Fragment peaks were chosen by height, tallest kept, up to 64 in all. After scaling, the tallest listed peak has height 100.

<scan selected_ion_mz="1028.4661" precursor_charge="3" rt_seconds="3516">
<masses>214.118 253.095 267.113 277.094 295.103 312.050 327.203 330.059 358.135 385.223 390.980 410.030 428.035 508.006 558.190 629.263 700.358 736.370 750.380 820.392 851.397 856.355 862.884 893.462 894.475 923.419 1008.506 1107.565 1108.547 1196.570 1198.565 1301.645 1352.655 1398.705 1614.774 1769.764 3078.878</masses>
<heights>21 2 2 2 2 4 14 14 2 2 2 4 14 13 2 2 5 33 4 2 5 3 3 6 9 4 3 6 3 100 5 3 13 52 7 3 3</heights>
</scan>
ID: SM[+15.9949]ADHVQAM[+15.9949]LAFHEMGVPTFDYGNNIR
How sure: 0.35
Other possibilities: SM[+15.9949]ADHVQAMLAFHEM[+15.9949]GVPTFDYGNNIR, 0.20
Positional isomers that this scan does not fully resolve.
Peak labels for the first candidate: y6 = 736.37 | y7 +D = 851.40 | y10 +PTF = 1196.57 | y12 +GV = 1352.66 | b5 = 558.19 | b8 +VQA = 856.36 | y3-NH3 = 385.22

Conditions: Cleavage enzyme: trypsin.